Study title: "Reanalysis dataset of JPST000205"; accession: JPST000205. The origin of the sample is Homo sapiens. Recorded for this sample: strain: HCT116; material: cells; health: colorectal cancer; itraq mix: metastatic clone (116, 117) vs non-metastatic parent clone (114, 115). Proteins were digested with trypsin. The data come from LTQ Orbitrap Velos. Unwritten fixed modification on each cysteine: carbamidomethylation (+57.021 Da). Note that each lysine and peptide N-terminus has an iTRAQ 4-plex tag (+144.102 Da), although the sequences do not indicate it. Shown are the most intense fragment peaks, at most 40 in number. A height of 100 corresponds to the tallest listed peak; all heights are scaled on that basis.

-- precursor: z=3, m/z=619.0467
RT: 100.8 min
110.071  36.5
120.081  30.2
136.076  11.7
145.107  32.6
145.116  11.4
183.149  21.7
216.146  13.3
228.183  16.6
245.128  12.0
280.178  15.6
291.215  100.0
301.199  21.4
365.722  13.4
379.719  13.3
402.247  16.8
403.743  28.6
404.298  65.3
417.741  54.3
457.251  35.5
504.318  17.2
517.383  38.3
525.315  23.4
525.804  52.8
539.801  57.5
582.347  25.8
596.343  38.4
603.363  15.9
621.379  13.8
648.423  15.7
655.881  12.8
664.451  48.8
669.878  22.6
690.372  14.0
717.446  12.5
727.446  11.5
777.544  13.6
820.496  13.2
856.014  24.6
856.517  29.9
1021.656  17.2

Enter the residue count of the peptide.
It contains 12 residues.

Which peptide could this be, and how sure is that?
ASVCKPFLFLLK
Conf.: secure, 99%

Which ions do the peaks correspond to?
- 291.215: y1
- 404.298: y2
- 517.383: y3
- 664.451: y4
- 1021.656: y7
- 727.446: y9(2+)
- 820.496: y11(2+)
- 216.146: b1
- 402.247: b3
- 417.741: b5(2+)
- 539.801: b7(2+)
- 596.343: b8(2+)
- 669.878: b9(2+)
- 245.128: internal PF
- 120.081: imm(F)
- 145.107: tag ion

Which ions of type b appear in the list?
b1, b3, b5, b7, b8 and b9.

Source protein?
Serine/threonine-protein kinase ATR (ATR, Q13535), residues 760 to 771.

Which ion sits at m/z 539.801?
Peak m/z 539.801 -> b7(2+): the first 7 residues (ASVCKPF), charge 2+.

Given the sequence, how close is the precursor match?
Calculation gives m/z 619.0462, hence an error of +0.9 ppm.